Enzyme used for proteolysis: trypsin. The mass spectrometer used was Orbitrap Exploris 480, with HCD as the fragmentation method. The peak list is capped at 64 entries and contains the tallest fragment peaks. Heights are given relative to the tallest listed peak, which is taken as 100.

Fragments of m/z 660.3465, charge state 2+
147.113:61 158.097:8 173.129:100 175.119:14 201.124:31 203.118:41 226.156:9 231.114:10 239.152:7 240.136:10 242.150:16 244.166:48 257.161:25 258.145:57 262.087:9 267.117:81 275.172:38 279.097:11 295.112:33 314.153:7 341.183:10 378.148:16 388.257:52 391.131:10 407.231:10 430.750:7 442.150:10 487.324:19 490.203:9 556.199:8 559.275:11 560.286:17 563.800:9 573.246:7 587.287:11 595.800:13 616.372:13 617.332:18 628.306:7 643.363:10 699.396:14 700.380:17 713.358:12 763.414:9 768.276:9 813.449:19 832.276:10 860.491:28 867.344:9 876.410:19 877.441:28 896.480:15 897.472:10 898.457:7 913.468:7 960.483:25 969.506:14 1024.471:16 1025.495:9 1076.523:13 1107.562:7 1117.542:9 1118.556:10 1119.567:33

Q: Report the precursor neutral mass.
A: Applying (m/z − 1.00728) × 2 yields 1318.678 Da.

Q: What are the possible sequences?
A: SLGSDPDKIYPK
Confidence: 0.99

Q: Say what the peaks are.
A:
m/z 147.113: y(1)
m/z 244.166: y(2)
m/z 407.231: y(3)
m/z 860.491: y(7)
m/z 430.750: y(7)++
m/z 1119.567: y(10)
m/z 560.286: y(10)++
m/z 201.124: b(2)
m/z 258.145: b(3)
m/z 913.468: b(9)
m/z 1076.523: b(10)
m/z 587.287: b(11)++
m/z 226.156: y(2)-H2O
m/z 240.136: b(3)-H2O
m/z 173.129: a(2)
m/z 341.183: int PDK
m/z 617.332: int PDKIY

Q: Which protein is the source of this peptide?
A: CHK kinase-like domain-containing protein (101744771, A0A8R2DNN7), residues 342 to 353.

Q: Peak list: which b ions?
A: b2, b3, b9, b10 and b11.

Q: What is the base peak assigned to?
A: The signal at m/z 173.129 corresponds to a(2), namely the first 2 residues (SL), charge 1+, minus CO.

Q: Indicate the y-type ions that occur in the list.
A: y1, y2, y3, y7 and y10.